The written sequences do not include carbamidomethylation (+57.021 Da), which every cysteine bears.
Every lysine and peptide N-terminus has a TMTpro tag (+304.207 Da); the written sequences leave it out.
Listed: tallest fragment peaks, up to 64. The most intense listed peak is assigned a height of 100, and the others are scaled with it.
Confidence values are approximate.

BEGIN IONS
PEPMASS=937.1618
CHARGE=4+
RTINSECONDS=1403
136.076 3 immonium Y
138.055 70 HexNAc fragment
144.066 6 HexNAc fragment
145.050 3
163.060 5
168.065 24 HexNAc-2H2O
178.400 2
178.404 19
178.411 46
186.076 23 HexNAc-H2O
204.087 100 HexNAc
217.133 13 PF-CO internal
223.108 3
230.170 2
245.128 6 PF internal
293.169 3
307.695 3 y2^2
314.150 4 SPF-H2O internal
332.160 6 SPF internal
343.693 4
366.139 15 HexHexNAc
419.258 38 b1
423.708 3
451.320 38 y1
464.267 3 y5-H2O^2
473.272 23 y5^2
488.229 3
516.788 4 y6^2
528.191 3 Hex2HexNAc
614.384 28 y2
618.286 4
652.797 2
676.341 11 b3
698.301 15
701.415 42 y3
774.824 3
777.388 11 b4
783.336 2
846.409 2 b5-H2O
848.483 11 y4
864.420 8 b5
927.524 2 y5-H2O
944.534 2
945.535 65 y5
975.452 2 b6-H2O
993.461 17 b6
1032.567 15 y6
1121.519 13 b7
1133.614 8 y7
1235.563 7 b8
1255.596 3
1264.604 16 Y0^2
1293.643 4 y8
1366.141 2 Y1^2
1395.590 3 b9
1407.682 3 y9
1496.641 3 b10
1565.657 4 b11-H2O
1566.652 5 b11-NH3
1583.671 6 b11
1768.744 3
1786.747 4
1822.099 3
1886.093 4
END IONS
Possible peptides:
1. NPCTSEQN(+1216.42)CTSPFSYK as its M+1 isotope, probability 90%
Modified residues: an N-glycan of composition HexNAc2Hex5 on N8 | Theoretical neutral mass: 3743.6197 Da | Intensity explained: 83% | Cleavages seen: 14 of 15 | Organism: Homo sapiens | Precursor neutral mass: 3744.618 Da (M+1 peak) | Order not fixed by the main ion series: P2-C3

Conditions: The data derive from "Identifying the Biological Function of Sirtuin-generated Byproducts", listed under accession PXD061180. Sample species: Homo sapiens. Recorded for this sample: strain: HCT116; material: cell lysate; extract: soluble fraction after 48-58 °C heat gradient; multiplexed treatments: water control, O-acetyl-ADP-ribose, ADP-ribose, nicotinamide, NAD, AMP (1 mM each). Protein cleavage by trypsin. Measured on Orbitrap Fusion Lumos (HCD).